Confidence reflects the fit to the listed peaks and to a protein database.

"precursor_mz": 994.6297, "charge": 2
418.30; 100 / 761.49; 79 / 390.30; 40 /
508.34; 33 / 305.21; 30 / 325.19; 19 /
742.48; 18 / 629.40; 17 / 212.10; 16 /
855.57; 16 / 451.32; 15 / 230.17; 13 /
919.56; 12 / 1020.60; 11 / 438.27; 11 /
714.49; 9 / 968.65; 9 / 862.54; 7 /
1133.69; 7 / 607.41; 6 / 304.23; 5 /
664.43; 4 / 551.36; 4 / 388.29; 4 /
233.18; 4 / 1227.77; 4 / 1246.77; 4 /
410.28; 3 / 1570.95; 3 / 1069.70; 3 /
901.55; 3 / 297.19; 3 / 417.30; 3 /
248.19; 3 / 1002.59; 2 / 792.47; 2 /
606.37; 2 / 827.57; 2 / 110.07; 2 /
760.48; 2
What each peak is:
- 451.32: y1
- 508.34: y2
- 607.41: y3
- 664.43: y4
- 761.49: y5
- 862.54: y6
- 919.56: y7
- 1020.60: y8
- 1133.69: y9
- 1246.77: y10
- 1570.95: y13
- 418.30: b1
- 629.40: b3
- 742.48: b4
- 855.57: b5
- 968.65: b6
- 1069.70: b7
- 1227.77: b9
- 901.55: y7-H2O
- 1002.59: y8-H2O
- 390.30: a1
- 714.49: a4
- 827.57: a5
- 212.10: int(PN)
- 325.19: int(PNI)
- 438.27: int(PNIL)
- 551.36: int(PNILL)
- 305.21: tag ion
Possible peptides:
1. [TMTpro]-LPNILLTGTPGVGK[TMTpro] (prob. 0.99)
Mods: a TMTpro tag on the N-terminus and a TMTpro tag on K14 | Chemical formula: C79[13C]14H160N18[15N]4O24 | Theoretical neutral mass: 1987.2327 Da | Backbone bonds with an ion: 12 of 13 | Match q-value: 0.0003 | Taxon: Mus musculus | Measured neutral mass: 1987.245 Da | Order taken from the database: P2-N3

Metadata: organism=Mus musculus. Digest: trypsin. The fragmentation method was HCD, and the measurements were made on Orbitrap Exploris 480.